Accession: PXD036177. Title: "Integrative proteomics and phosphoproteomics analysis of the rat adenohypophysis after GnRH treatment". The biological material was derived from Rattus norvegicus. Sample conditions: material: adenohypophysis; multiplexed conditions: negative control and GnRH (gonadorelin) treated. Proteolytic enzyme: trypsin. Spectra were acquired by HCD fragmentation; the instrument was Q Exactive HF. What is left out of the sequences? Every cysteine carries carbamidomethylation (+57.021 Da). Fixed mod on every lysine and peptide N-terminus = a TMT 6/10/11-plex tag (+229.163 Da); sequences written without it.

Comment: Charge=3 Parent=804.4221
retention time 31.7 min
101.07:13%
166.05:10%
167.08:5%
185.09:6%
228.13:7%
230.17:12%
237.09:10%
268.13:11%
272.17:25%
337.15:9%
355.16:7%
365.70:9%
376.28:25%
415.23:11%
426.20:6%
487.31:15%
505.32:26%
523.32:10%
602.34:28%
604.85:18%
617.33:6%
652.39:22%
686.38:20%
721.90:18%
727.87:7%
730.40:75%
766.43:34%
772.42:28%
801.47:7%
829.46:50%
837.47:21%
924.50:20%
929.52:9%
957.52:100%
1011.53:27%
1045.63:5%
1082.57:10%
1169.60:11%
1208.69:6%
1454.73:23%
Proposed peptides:
1. ASVDQVQPSTSASSANFEK 99%
PTMs: only the fixed ones | Elemental formula: C97[13C]8H169N25[15N]2O37 | Calculated mass: 2410.2382 Da | Mass error: +2.6 ppm | Share of listed intensity explained: 73% | Bond coverage: 14 of 18 | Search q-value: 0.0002 | Protein: Zinc finger protein 830 (Znf830, Q3MHS2) | Location: 118-136 | Observed mass: 2410.244 Da | Residues the ladder does not order: A1-V3, P8-T10
Peak assignments: y1 at 376.28, y2 at 505.32, y3 at 652.39, y4 at 766.43, y5 at 837.47, y6 at 924.50, y7 at 1011.53, y8 at 1082.57, y9 at 1169.60, y12 at 1454.73, y12²⁺ at 727.87, b3 at 487.31, b4 at 602.34, b5 at 730.40, b6 at 829.46, b7 at 957.52, a6 at 801.47, a7 at 929.52, internal-PS-H2O at 167.08, internal-PS at 185.09, internal-QV at 228.13, imm(Q) at 101.07, cleaved tag at 230.17